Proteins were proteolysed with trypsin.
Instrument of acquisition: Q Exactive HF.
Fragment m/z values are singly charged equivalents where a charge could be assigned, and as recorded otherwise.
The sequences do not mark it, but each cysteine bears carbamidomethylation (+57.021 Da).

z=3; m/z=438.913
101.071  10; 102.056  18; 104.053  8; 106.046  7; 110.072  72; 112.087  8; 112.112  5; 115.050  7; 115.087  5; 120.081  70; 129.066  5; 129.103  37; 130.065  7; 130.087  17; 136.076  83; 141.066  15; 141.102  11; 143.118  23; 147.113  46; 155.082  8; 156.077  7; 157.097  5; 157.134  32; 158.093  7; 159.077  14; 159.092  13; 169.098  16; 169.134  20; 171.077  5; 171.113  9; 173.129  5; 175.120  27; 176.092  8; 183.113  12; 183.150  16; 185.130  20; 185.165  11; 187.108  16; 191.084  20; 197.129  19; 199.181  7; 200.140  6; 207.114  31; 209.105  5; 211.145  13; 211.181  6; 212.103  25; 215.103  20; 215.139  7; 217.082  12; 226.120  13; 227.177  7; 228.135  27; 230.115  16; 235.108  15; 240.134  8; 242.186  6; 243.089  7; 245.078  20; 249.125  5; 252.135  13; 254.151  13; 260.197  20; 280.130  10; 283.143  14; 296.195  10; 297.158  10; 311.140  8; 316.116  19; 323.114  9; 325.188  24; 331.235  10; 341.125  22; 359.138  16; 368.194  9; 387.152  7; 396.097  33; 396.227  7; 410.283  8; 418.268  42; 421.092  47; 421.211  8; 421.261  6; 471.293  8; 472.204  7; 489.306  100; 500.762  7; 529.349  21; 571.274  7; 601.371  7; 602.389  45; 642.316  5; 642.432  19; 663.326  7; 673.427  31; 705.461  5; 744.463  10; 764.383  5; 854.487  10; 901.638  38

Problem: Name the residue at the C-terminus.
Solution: Lysine, K.

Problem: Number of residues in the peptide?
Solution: A total of 14 residues.

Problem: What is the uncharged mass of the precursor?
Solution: 1313.717 Da [(m/z − 1.00728) × 3].

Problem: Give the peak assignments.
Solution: 147.113 = y1 +K | 260.197 = y2 +L | 331.235 = y3 +A | 418.268 = y4 +S | 489.306 = y5 +A | 602.389 = y6 +L | 673.427 = y7 +A | 744.463 = y8 +A | 115.050 = b2 +GG | 228.135 = b3 +I | 571.274 = b6 +VDE | 642.316 = b7 +A | 129.103 = y1-H2O | 130.087 = y1-NH3 | 242.186 = y2-H2O | 471.293 = y5-H2O | 200.140 = a3 | 212.103 = ASA-H2O internal | 230.115 = ASA internal | 316.116 = DEA internal | 387.152 = DEAA internal | 102.056 = Imm-E

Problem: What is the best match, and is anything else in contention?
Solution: GGIVDEAALASALK
Probability correct: 99%

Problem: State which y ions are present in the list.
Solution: y1, y2, y3, y4, y5, y6, y7 and y8.

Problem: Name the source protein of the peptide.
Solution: D-3-phosphoglycerate dehydrogenase (serA1, A0ABY3YXS1), residues 234 to 247.

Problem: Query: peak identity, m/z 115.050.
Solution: m/z 115.050 is labelled b2, which refers to the first 2 residues (GG), charge 1+.

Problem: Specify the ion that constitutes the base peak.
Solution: The peak at m/z 489.306 comes from y5, that is, the last 5 residues (ASALK), charge 1+.